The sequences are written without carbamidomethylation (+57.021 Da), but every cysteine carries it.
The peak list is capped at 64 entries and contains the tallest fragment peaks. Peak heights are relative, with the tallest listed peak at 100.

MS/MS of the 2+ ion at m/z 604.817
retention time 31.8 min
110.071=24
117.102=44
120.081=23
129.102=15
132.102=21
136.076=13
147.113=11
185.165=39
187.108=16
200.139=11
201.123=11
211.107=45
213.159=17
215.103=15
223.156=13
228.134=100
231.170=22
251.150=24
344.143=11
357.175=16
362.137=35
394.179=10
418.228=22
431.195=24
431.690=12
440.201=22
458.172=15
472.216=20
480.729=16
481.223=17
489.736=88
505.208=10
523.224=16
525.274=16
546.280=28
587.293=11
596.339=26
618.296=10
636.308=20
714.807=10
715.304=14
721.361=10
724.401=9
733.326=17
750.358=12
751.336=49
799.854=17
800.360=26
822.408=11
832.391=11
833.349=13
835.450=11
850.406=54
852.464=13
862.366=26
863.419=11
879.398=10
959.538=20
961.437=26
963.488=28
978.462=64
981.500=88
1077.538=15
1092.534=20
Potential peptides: {"VQEQQHLDVL": "confident"}
Formula: C52H85N15O18
Calculated monoisotopic mass: 1207.6197 Da
Precursor neutral mass: 1207.619 Da
Peak identities: immonium H = 110.071 | y1 = 132.102 | internal DV-CO = 187.108 | a2 = 200.139 | b2-NH3 = 211.107 | y2-H2O = 213.159 | internal DV = 215.103 | internal HL-CO = 223.156 | b2 = 228.134 | y2 = 231.170 | internal HL = 251.150 | b3 = 357.175 | internal QQH = 394.179 | b8-H2O^2+ = 480.729 | b8-NH3^2+ = 481.223 | b8^2+ = 489.736 | internal EQQH = 523.224 | y9-H2O^2+ = 546.280 | y5 = 596.339 | y6 = 724.401 | b6-NH3 = 733.326 | b6 = 750.358 | y7 = 852.464 | b8-NH3 = 961.437 | y8-H2O = 963.488 | b8 = 978.462 | y8 = 981.500 | b9 = 1077.538 | y9-NH3 = 1092.534

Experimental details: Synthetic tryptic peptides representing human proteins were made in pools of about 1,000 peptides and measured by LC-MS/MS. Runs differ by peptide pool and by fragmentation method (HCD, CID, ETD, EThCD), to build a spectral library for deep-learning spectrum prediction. Sample details: run type: standard; material: synthetic tryptic peptide pool. MS2 spectra: HCD, acquired on Orbitrap Fusion ETD. These are synthetic peptides, not a digest.